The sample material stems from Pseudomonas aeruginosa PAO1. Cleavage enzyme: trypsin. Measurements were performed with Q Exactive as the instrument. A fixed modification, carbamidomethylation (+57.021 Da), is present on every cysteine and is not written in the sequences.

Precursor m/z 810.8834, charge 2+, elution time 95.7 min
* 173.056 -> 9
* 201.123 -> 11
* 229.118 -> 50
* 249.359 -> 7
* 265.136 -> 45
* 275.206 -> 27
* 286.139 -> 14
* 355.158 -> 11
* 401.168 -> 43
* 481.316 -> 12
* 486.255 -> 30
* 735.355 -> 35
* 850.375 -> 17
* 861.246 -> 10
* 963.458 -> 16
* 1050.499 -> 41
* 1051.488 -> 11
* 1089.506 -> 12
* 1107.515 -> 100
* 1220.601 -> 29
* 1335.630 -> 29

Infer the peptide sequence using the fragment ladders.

The neutral mass is 1619.752 Da for the 2+ precursor at m/z 810.8834.

The y series is read from the C-terminus and starts from water plus a proton (19.018):
y2 275.206: +256.188 = perhaps K + K
y 735.355: +460.149 = a gap, not read here
y 850.375: +115.020 = D
y 963.458: +113.083 = L/I
y 1050.499: +87.041 = S
y 1107.515: +57.016 = G
y 1220.601: +113.086 = L/I
y 1335.630: +115.029 = D
Subtract the last y ion from the whole peptide (MH+): 285.13 = possibly E + R, or V + W

The b series goes from the N-terminus, and its starting value is a proton (1.007):
b2 173.056: +172.049 = possibly D + G
b3 286.139: +113.083 = L/I
b4 401.168: +115.029 = D

Putting the steps together: (172.049 Da)LDLGSLD(460.149 Da)(256.188 Da). This is not a full sequence. Mass does not tell L from I, so L stands for either.

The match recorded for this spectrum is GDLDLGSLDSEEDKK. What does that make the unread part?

172.049 = GD (calculated 172.048)
460.149 = SEED (calculated 460.144)
256.188 = KK (calculated 256.190)
Total: 1619.753 Da calculated, 1619.752 Da from the precursor.

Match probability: 99%
Fragment annotation: 275.206: y(2) | 735.355: y(6) | 850.375: y(7) | 963.458: y(8) | 1050.499: y(9) | 1107.515: y(10) | 1220.601: y(11) | 1335.630: y(12) | 173.056: b(2) | 286.139: b(3) | 401.168: b(4) | 1089.506: y(10)-H2O | 201.123: internal SL | 229.118: internal DL